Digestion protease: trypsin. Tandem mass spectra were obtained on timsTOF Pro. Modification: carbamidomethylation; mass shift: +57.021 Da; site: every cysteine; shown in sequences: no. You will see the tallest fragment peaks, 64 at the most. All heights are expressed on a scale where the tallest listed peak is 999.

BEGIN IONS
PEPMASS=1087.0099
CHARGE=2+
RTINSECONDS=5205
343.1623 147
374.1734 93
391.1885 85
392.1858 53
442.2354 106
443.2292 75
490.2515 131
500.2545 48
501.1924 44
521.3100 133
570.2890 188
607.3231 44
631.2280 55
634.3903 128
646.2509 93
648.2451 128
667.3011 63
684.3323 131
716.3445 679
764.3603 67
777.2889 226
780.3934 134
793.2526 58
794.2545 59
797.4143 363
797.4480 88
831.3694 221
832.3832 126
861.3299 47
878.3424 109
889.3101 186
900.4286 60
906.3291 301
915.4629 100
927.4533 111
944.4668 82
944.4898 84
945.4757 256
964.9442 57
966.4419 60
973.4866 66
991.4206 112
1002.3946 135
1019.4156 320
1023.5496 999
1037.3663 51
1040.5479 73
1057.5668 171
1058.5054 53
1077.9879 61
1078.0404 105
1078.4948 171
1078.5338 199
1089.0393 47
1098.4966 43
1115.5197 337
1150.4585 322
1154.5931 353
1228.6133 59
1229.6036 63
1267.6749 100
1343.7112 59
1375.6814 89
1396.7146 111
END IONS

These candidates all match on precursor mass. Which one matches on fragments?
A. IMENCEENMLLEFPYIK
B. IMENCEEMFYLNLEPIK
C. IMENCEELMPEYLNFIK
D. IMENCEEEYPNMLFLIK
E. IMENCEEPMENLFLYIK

C
b and y ion matches: 8 for A, 9 for B, 15 for C, 8 for D and 8 for E.

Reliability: almost certain, 99%
Peak labels: y4 = 521.3100 | y5 = 634.3903 | y6 = 797.4480 | y8 = 1023.5496 | y9 = 1154.5931 | y10 = 1267.6749 | y11 = 1396.7146 | y14++ = 900.4286 | y15++ = 964.9442 | b3 = 374.1734 | b5 = 648.2451 | b6 = 777.2889 | b7 = 906.3291 | b8 = 1019.4156 | b9 = 1150.4585 | b5-NH3 = 631.2280 | b7-NH3 = 889.3101 | b8-NH3 = 1002.3946 | a7 = 878.3424 | a8 = 991.4206 | precursor-H2O++ = 1077.9879 | precursor-NH3++ = 1078.4948 | int PEYLNF = 764.3603